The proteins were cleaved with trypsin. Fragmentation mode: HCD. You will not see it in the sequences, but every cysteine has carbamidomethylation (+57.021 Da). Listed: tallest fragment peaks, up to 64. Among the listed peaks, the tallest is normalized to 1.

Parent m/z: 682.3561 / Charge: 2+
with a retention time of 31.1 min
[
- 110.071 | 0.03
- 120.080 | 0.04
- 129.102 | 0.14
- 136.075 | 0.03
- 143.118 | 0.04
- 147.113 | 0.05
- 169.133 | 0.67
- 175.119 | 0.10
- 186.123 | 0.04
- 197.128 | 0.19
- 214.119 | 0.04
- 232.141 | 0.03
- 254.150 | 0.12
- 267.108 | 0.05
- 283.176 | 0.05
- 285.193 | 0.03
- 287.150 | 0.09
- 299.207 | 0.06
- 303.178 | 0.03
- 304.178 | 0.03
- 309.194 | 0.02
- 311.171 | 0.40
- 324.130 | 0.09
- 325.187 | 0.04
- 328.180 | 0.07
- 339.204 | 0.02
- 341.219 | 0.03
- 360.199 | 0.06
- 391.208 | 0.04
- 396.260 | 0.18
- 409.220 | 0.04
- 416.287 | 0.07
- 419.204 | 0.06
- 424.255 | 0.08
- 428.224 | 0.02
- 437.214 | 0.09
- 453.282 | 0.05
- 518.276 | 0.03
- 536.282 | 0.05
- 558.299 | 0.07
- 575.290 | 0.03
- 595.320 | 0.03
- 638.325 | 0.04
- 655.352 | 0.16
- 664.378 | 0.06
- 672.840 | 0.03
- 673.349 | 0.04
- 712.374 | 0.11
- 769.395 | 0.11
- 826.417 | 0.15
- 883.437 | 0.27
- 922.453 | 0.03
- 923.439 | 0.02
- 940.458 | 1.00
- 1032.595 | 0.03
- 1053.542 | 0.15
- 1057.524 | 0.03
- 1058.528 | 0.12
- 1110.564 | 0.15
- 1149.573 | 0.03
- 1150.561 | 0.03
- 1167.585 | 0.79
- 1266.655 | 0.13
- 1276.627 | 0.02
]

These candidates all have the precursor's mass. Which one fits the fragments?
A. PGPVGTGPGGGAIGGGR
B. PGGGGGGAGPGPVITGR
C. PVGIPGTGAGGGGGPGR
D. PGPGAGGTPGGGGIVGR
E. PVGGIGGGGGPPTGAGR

It is E, PVGGIGGGGGPPTGAGR.

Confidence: secure
Labelled peaks: 175.119 (y1), 232.141 (y2), 303.178 (y3), 360.199 (y4), 558.299 (y6), 655.352 (y7), 712.374 (y8), 769.395 (y9), 826.417 (y10), 883.437 (y11), 940.458 (y12), 1053.542 (y13), 1110.564 (y14), 1167.585 (y15), 1266.655 (y16), 197.128 (b2), 254.150 (b3), 311.171 (b4), 424.255 (b5), 595.320 (b8), 638.325 (y7-NH3), 922.453 (y12-H2O), 923.439 (y12-NH3), 1149.573 (y15-H2O), 1150.561 (y15-NH3), 575.290 (y15-H2O^2+), 169.133 (a2), 283.176 (a4), 396.260 (a5), 673.349 (precursor-H2O^2+), 214.119 (internal VGG)